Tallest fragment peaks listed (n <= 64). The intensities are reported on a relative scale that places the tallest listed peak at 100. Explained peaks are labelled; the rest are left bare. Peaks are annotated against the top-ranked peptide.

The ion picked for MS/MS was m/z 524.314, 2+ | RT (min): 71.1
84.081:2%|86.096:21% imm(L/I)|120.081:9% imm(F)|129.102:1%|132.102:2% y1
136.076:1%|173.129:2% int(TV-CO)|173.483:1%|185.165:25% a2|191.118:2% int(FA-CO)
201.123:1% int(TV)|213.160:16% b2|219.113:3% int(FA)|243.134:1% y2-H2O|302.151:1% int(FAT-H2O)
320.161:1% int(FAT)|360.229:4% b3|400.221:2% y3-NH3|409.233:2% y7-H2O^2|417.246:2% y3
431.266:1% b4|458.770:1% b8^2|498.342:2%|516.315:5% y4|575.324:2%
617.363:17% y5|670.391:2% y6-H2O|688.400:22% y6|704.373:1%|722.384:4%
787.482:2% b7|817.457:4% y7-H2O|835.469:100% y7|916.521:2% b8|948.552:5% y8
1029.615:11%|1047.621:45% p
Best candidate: VIFATVREL (very strong, 99%)
Elemental formula: C49H82N12O13; Monoisotopic mass: 1046.6124 Da; Explained intensity: 92%; Backbone bonds with an ion: 8 of 8; Protein match: DNA replication licensing factor MCM7 (MCM7, P33993); Taxon: Homo sapiens; Precursor neutral mass: 1046.613 Da; Order taken from the database: none

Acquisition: Organism: Homo sapiens. Experimental condition: run type: fraction series; strain: SK-N-MC expressing HLA-A*02:01; material: cells; health: Ewing sarcoma; treatment: untreated; extract: HLA class I peptides (bb7.2 immunoprecipitation); fraction: 6. Note that the peptides were measured with no protease digestion. Source instrument: Orbitrap Fusion.